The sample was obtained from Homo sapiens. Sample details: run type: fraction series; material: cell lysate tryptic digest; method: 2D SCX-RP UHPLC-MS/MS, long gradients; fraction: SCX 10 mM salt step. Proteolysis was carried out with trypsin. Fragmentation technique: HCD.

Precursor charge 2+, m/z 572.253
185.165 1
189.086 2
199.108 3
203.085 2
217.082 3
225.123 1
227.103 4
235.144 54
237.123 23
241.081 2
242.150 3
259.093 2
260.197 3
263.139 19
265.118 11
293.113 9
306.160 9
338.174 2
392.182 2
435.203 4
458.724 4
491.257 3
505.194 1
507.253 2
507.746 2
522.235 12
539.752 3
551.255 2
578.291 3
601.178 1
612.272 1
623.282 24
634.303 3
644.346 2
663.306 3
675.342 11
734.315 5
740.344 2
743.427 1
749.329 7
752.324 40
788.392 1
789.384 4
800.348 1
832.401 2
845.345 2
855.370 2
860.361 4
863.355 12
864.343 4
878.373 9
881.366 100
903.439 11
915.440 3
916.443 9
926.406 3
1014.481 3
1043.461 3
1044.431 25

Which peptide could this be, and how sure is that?
VYQ[Deamidated]ETSEMR
Probability: 99%

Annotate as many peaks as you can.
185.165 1 none
189.086 2 int. TS
199.108 3 none
203.085 2 none
217.082 3 int. SE
225.123 1 none
227.103 4 none
235.144 54 a2
237.123 23 none
241.081 2 int. Q[Deamidated]E-H2O
242.150 3 none
259.093 2 int. Q[Deamidated]E
260.197 3 none
263.139 19 b2
265.118 11 int. YQ[Deamidated]-CO
293.113 9 int. YQ[Deamidated]
306.160 9 y2
338.174 2 none
392.182 2 b3
435.203 4 y3
458.724 4 none
491.257 3 none
505.194 1 none
507.253 2 none
507.746 2 none
522.235 12 y4
539.752 3 none
551.255 2 none
578.291 3 none
601.178 1 none
612.272 1 none
623.282 24 y5
634.303 3 none
644.346 2 none
663.306 3 none
675.342 11 none
734.315 5 y6-H2O
740.344 2 none
743.427 1 none
749.329 7 none
752.324 40 y6
788.392 1 none
789.384 4 none
800.348 1 none
832.401 2 none
845.345 2 none
855.370 2 none
860.361 4 none
863.355 12 y7-H2O
864.343 4 y7-NH3
878.373 9 none
881.366 100 y7
903.439 11 none
915.440 3 none
916.443 9 none
926.406 3 none
1014.481 3 none
1043.461 3 none
1044.431 25 y8